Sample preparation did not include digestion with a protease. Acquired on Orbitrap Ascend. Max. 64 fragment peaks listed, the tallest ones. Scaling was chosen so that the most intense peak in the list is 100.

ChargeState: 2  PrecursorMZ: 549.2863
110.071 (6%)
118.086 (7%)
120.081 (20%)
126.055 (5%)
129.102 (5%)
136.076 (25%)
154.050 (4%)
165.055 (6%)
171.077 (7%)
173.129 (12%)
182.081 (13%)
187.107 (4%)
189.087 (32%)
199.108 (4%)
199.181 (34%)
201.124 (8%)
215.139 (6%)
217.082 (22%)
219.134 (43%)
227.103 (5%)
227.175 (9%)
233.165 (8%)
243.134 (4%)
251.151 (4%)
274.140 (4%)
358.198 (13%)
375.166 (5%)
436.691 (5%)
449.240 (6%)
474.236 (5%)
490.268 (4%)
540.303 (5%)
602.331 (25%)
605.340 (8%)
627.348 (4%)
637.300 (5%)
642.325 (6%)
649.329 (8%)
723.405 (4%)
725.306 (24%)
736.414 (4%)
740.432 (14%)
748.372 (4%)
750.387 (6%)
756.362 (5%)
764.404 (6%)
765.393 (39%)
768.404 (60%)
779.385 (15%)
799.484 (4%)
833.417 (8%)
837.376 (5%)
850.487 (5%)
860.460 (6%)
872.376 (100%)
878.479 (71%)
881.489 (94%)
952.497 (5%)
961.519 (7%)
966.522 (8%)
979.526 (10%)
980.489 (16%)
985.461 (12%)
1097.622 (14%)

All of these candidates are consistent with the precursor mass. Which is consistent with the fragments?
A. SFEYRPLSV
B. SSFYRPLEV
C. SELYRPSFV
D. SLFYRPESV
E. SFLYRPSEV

C, namely SELYRPSFV. Count of matched b and y ions: 2 for A, 2 for B, 9 for C, 5 for D and 4 for E.

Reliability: 99%
Annotation:
881.49	y7
768.40	y6
189.09	a2
136.08	imm. Y
217.08	b2
120.08	imm. F
980.49	b8
605.34	y5
649.33	b5
833.42	b7
118.09	y1
449.24	y4
952.50	a8
Another precursor seems to contribute: KPYNVYITV, 2+, precursor 548.81. Ions: y2 219.13, b5 602.33, b6 765.39, b7 878.48, b8 979.53